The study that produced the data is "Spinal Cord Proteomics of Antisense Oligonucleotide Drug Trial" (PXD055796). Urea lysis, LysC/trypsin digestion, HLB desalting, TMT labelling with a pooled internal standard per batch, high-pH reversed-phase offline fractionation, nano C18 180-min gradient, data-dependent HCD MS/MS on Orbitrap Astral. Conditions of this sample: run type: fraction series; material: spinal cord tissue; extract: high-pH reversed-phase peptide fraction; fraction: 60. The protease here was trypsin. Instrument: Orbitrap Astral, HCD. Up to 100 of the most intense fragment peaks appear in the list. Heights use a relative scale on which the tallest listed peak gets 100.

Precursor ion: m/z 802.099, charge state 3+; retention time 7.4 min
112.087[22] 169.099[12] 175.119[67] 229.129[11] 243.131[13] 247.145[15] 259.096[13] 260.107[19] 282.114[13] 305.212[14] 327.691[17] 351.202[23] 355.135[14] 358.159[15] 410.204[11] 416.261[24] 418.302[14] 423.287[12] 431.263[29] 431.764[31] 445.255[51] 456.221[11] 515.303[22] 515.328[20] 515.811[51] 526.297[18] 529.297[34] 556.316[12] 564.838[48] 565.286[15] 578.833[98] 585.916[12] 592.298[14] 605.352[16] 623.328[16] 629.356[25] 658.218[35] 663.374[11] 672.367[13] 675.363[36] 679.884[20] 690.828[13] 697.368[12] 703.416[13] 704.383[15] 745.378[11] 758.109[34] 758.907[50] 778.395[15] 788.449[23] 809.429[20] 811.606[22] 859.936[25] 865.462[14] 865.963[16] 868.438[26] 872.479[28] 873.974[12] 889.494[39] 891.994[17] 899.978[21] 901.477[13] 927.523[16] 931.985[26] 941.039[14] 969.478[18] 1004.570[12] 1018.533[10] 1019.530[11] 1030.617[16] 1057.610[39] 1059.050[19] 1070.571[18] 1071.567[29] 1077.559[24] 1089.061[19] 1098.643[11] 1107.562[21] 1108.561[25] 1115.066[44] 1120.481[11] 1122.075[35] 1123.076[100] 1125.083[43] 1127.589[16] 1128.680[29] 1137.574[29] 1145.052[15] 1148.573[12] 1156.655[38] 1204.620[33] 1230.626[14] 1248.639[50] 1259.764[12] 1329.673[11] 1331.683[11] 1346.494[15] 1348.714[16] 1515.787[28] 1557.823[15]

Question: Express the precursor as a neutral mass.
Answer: That works out to 2403.275 Da: (m/z − 1.00728) × 3.

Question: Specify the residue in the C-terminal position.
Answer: Arginine, written R.

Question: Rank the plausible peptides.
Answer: [+304.2071]-IRGEEPAVTEETLC[+57.0215]VGLAR
Reliability: secure, 99%

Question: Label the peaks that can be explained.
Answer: 578.83: b8(2+) | 175.12: y1 | 445.26: b5(2+) | 1248.64: y11 | 889.49: b5 | 1057.61: b7 | 1156.66: b8 | 675.36: y6 | 529.30: b7(2+) | 1071.57: b17-NH3(2+) | 872.48: b5-NH3 | 1515.79: b11 | 629.36: b9(2+) | 416.26: y4 | 788.45: y7 | 112.09: imm(R-NH3) | 515.33: y5 | 865.96: b13(2+)+i | 565.29: y10-H2O(2+) | 1230.63: y11-H2O | 305.21: intact tag | 418.30: b1 | 865.46: b13(2+) | 1329.67: y12-H2O | 229.13: y2-NH3 | 1019.53: y9+i | 1018.53: y9

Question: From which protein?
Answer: Diphthine methyl ester synthase (DPH5, Q9H2P9), residues 206 to 224.

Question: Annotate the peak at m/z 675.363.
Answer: That's y6 at m/z 675.363, in other words the last 6 residues (CVGLAR), charge 1+.

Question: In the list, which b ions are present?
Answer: b1, b5, b7, b8, b9, b11 and b13.

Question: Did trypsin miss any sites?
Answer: 1, namely after R2.